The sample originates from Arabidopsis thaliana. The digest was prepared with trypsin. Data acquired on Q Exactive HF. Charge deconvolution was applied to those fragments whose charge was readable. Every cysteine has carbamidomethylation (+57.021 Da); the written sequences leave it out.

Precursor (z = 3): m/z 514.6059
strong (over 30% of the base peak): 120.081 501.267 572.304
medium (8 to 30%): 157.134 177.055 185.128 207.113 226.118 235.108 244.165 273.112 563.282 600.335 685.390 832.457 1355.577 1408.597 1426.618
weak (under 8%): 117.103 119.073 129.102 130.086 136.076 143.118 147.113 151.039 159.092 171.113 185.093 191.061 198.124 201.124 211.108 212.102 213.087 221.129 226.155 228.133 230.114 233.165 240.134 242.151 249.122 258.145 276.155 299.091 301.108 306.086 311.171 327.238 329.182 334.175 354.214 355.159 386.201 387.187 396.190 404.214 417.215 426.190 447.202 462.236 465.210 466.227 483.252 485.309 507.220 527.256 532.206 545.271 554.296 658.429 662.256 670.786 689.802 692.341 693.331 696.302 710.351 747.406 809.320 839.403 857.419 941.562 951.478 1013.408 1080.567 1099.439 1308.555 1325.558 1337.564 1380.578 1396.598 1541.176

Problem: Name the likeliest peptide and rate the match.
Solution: SFVQTFFLAPQEK
Confidence in the match: very strong, 99%

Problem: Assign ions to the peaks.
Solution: 120.081 [F immonium] | 129.102 [y1-H2O+] | 130.086 [y1-NH3+] | 147.113 [y1+] | 157.134 [LA-CO internal] | 185.128 [LA internal] | 198.124 [PQ-CO internal] | 207.113 [a2+] | 212.102 [QT-H2O internal] | 221.129 [TF-CO internal] | 226.118 [PQ internal] | 228.133 [VQ internal] | 230.114 [QT internal] | 235.108 [b2+] | 249.122 [TF internal] | 258.145 [y2-H2O+] | 276.155 [y2+] | 311.171 [VQT-H2O internal] | 329.182 [VQT internal] | 334.175 [b3+] | 355.159 [PQE internal] | 386.201 [y3-H2O+] | 387.187 [y3-NH3+] | 396.190 [TFF internal] | 404.214 [y3+] | 462.236 [b4+] | 483.252 [y4-H2O+] | 501.267 [y4+] | 545.271 [b5-H2O+] | 554.296 [y5-H2O+] | 563.282 [b5+] | 572.304 [y5+] | 685.390 [y6+] | 692.341 [b6-H2O+] | 710.351 [b6+] | 832.457 [y7+] | 839.403 [b7-H2O+] | 857.419 [b7+] | 1080.567 [y9+]

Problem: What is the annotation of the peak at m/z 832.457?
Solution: Identity of m/z 832.457: y7+ - the last 7 residues (FLAPQEK), charge 1+.

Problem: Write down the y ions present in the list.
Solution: y1, y2, y3, y4, y5, y6, y7 and y9.

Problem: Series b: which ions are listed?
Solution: b2, b3, b4, b5, b6 and b7.

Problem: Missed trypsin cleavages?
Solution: No missed sites.